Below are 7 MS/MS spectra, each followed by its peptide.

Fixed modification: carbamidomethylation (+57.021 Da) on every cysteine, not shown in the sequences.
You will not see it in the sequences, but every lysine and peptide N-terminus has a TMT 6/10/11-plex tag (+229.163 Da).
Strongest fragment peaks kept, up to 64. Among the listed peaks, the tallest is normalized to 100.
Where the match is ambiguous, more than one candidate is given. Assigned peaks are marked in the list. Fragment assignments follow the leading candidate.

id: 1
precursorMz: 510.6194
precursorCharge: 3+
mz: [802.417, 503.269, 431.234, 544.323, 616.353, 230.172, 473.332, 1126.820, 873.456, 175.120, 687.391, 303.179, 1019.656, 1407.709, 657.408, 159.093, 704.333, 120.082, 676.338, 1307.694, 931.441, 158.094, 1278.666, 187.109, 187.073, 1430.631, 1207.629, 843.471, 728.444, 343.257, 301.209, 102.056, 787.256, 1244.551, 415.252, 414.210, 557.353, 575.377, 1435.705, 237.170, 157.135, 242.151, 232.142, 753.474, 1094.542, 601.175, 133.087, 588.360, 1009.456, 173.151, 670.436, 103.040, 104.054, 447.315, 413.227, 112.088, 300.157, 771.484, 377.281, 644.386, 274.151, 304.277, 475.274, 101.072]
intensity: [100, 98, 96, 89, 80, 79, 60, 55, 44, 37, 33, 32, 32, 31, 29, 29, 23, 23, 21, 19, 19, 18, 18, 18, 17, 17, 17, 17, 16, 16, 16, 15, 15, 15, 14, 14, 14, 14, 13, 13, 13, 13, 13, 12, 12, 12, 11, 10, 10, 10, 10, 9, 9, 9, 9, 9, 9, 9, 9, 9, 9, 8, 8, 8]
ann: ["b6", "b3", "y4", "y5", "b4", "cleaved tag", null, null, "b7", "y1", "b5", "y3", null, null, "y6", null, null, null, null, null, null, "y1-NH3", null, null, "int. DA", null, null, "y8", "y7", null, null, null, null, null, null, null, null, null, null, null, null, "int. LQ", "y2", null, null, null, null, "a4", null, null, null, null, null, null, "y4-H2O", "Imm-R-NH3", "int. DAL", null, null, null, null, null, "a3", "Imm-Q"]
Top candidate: SDALADALLQAGR 99%
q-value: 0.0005
Protein match: Probable cytosol aminopeptidase (pepA, Q0K7F5)
Protein positions: 413-425

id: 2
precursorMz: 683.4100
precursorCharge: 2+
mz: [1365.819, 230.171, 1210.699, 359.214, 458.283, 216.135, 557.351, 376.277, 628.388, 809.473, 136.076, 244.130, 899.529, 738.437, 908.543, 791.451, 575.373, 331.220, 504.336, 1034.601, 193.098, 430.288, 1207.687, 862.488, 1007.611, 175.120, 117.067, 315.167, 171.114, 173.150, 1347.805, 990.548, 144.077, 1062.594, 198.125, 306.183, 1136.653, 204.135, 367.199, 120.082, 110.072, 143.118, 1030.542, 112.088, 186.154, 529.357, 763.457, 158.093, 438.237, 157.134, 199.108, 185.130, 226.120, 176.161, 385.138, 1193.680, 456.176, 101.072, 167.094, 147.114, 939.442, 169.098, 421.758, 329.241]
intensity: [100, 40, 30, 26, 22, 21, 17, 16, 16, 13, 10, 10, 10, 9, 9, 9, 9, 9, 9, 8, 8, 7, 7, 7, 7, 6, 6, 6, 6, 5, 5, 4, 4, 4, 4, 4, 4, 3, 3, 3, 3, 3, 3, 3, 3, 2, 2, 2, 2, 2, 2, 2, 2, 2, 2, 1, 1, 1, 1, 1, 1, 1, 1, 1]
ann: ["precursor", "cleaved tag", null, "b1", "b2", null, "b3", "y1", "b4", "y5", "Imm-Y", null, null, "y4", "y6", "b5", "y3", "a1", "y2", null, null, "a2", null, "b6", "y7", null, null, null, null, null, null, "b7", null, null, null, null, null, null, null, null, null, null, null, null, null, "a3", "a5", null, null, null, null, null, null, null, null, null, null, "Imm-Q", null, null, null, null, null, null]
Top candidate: EVVAYAQK 99%
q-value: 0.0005
Protein match: Probable extra-cytoplasmic solute receptor (H16_A0144, Q0KFC5)
Protein positions: 150-157

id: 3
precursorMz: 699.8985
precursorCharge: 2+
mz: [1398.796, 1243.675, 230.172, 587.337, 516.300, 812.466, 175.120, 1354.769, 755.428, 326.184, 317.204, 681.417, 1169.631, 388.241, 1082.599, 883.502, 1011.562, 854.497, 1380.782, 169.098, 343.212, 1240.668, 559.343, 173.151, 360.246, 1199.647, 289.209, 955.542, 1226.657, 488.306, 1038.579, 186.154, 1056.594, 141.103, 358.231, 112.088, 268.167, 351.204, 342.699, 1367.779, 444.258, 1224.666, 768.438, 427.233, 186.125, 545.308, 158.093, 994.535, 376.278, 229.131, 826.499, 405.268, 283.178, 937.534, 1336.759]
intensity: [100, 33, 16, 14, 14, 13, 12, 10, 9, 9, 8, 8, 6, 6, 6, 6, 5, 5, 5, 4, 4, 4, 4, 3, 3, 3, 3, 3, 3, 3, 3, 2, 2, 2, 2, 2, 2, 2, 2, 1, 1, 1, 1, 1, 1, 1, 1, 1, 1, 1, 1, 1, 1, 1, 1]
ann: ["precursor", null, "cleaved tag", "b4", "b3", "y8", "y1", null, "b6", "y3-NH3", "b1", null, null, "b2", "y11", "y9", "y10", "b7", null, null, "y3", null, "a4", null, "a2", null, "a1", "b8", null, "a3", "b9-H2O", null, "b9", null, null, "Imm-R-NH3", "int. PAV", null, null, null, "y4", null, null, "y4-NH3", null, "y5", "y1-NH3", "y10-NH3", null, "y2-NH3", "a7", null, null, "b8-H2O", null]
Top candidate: SAQAPAVTTPAR 99%
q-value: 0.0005

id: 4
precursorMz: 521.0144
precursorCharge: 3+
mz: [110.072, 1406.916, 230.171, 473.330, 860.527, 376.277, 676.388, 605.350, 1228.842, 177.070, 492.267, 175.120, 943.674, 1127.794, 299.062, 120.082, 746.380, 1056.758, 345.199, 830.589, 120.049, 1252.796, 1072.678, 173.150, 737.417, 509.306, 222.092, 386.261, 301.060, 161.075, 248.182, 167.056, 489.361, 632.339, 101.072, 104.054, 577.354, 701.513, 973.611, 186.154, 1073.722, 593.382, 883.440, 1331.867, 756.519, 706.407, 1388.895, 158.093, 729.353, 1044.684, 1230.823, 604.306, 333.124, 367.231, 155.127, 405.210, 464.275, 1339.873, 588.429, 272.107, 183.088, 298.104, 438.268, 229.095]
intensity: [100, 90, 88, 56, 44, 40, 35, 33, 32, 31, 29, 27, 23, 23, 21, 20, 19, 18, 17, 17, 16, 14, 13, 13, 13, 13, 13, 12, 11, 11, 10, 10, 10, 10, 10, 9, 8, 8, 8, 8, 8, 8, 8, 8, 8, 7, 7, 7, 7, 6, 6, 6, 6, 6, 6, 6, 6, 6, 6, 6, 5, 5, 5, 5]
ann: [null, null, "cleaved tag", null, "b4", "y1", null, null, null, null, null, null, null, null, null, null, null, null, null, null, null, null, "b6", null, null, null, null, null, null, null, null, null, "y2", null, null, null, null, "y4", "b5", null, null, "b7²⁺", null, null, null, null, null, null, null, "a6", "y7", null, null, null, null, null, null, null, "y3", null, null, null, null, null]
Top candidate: TGKDIVIK 90%
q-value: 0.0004
Protein match: Isocitrate dehydrogenase [NADP] (icd1, Q0K790)
Protein positions: 271-278

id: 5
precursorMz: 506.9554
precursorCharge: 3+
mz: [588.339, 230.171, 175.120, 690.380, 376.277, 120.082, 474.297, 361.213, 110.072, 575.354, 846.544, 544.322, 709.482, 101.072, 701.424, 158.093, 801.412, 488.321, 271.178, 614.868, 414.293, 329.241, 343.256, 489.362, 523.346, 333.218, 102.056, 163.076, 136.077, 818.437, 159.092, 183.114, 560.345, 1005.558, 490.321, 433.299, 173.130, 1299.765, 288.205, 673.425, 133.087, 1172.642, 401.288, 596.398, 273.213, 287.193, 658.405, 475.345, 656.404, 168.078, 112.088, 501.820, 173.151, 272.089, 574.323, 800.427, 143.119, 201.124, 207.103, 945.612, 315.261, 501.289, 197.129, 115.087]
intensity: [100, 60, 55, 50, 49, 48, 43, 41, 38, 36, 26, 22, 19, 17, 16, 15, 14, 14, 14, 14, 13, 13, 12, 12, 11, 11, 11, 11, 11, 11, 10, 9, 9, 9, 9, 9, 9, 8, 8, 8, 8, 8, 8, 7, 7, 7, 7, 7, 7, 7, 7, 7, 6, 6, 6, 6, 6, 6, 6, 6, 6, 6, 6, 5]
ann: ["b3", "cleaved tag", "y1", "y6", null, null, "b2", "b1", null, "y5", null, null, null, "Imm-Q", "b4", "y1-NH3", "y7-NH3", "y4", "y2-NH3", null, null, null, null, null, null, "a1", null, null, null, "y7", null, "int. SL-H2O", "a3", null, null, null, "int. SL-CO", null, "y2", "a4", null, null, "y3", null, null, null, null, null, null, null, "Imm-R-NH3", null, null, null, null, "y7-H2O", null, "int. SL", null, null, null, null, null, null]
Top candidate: MLNLQDSSLLR 99%
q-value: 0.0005
Protein match: NADP-dependent succinate-semialdehyde dehydrogenase I (gabD3, Q0K100)
Protein positions: 1-11

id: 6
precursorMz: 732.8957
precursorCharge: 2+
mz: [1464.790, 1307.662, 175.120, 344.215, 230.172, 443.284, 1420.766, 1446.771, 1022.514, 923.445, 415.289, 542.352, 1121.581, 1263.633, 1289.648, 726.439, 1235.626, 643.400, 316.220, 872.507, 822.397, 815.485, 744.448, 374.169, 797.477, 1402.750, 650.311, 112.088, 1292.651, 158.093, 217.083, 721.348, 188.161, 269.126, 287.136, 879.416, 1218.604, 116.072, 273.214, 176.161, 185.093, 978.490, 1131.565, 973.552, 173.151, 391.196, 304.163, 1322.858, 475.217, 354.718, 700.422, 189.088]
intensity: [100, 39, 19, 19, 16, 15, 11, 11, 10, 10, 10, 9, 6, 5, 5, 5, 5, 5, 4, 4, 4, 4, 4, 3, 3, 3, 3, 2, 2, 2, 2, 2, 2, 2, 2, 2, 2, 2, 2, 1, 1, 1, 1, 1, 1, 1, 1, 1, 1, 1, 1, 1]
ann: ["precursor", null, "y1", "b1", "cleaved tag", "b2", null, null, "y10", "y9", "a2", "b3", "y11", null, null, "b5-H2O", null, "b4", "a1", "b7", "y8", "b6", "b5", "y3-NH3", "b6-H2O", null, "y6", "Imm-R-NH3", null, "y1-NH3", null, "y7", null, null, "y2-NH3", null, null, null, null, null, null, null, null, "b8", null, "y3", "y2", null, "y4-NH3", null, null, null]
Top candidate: NVVTTAGTTSER 99%
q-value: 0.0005
Protein match: ABC-type transporter, periplasmic component: PAAT family (H16_A0472, Q0KEE9)
Protein positions: 152-163

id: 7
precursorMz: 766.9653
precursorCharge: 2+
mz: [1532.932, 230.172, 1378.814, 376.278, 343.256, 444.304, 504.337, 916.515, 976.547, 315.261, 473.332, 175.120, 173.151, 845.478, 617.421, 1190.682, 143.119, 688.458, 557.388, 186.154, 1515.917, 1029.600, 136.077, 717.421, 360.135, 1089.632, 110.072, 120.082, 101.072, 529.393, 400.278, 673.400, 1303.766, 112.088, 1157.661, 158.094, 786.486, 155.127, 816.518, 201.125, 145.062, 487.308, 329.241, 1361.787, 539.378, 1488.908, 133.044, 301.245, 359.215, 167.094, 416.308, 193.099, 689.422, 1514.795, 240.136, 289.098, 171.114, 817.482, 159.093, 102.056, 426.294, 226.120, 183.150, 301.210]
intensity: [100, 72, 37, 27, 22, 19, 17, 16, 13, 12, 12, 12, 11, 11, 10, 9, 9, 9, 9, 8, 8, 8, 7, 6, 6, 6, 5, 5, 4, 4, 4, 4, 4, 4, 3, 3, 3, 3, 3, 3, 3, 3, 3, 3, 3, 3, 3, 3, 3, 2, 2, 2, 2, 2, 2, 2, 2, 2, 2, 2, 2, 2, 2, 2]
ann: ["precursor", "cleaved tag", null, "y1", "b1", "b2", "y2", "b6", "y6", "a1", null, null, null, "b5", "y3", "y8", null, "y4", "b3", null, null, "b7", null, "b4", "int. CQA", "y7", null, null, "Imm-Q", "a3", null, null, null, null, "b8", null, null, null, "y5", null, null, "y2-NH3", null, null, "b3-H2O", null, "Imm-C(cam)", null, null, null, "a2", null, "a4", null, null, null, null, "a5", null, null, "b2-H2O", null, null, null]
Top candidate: LTICQAIQK 99%
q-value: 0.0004
Protein match: Lysine--tRNA ligase (lysS, Q0KCG3)
Protein positions: 332-340

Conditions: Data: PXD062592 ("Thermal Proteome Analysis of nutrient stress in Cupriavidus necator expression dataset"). The biological source of the sample is Cupriavidus necator H16. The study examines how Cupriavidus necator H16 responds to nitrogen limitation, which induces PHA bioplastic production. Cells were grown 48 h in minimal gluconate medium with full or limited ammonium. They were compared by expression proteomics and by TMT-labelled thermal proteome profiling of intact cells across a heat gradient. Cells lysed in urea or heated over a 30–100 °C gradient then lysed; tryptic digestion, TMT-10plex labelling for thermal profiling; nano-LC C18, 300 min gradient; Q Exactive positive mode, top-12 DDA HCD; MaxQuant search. Cleavage enzyme: trypsin. The data come from Q Exactive. Note that fragments of known charge are reported as if singly charged.